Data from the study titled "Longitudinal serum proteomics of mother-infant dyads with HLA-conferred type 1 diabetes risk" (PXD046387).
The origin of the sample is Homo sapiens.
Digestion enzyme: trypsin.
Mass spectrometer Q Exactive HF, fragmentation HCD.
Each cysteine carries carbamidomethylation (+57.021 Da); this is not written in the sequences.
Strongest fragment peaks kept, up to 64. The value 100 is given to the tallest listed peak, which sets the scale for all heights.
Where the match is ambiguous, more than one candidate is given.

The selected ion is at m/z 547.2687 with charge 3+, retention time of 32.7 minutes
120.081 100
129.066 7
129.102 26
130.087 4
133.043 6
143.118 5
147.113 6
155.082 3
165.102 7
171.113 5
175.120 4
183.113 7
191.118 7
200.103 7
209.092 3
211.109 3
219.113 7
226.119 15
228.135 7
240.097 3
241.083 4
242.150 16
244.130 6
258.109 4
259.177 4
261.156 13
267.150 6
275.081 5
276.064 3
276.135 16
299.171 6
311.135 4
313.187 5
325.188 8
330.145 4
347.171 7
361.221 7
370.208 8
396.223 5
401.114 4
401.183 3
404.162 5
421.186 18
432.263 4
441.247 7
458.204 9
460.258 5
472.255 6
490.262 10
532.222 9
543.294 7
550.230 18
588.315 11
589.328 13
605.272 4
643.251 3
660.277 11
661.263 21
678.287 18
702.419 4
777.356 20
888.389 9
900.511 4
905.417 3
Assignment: AGLQAFFQVQECNK
Assignment confidence: almost certain
Elemental formula: C72H110N20O22S | Calculated mass: 1638.7824 Da | Precursor error: +1.1 ppm | Share of listed intensity explained: 73% | Cleavages seen: 12 of 13 | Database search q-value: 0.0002 | Protein's organism: Homo sapiens | Observed mass: 1638.784 Da | Order not shown by the fragments: A1-G2
What each peak is: 120.081 immonium F | 129.102 y1-18 | 661.263 y5-17 | 777.356 y6 | 421.186 y3 | 550.230 y4 | 678.287 y5 | 242.150 b3 | 276.135 internal-FQ | 261.156 y2 | 588.315 b6 | 660.277 y5-18 | 532.222 y4-18 | 888.389 y7-17 | 370.208 b4 | 347.171 internal-QAF | 219.113 internal-AF | 441.247 b5 | 191.118 internal-AF-28 | 200.103 internal-QA | 129.066 b2 | 228.135 internal-QV | 244.130 y2-17 | 133.043 immonium C(cam) | 147.113 y1 | 299.171 internal-GLQ | 171.113 internal-GL | 313.187 internal-LQA | 404.162 y3-17 | 143.118 internal-GL-28 | 275.081 internal-CN | 460.258 internal-LQAF | 258.109 internal-QE | 130.087 y1-17 | 905.417 y7 | 240.097 internal-QE-18